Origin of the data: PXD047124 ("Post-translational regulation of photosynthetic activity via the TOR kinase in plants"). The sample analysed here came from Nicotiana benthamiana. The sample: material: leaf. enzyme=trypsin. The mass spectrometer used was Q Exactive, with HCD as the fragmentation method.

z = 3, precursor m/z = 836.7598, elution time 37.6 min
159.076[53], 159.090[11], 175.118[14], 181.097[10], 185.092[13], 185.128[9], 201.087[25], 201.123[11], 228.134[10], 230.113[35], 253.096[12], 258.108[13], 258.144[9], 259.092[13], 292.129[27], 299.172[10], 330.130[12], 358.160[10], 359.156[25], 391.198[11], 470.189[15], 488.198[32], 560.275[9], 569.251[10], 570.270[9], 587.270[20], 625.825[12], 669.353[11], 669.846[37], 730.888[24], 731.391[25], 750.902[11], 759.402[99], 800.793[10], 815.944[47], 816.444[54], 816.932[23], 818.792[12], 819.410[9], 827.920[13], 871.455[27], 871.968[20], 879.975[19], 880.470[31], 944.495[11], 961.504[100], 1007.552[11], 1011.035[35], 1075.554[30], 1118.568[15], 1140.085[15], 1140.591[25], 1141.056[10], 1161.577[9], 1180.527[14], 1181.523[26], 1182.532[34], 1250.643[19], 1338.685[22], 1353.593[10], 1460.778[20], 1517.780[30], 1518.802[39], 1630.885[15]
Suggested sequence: TGAEEVYQLGPLNEYERIGLEK, 0.99
Mods: none; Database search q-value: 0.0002; From protein: malate dehydrogenase (LOC107797501, A0A1S4AGW0); Precursor neutral mass: 2507.258 Da; Order taken from the database: T1-G2, P11-L12, N13-E14, Y15-K22
What each peak is: [(159.076, "b2"), (201.087, "int. AE"), (228.134, "int. LN"), (230.113, "b3"), (258.108, "int. GAE"), (258.144, "y2-H2O"), (259.092, "int. EE"), (292.129, "int. YQ"), (299.172, "int. QLG"), (330.130, "int. AEE"), (358.160, "int. EEV"), (359.156, "b4"), (391.198, "int. VYQ"), (470.189, "b5-H2O"), (488.198, "b5"), (569.251, "b6-H2O"), (587.270, "b6"), (625.825, "y10++"), (730.888, "y12++"), (731.391, "y12++ isotope"), (750.902, "y13-NH3++"), (759.402, "y13++"), (815.944, "y14++"), (816.444, "y14++ isotope"), (871.455, "y15-NH3++"), (879.975, "y15++"), (880.470, "y15++ isotope"), (961.504, "y16++"), (1007.552, "y8"), (1011.035, "y17++"), (1075.554, "y18++"), (1118.568, "y9-H2O"), (1140.085, "y19++"), (1140.591, "y19++ isotope"), (1250.643, "y10"), (1460.778, "y12"), (1517.780, "y13"), (1630.885, "y14")]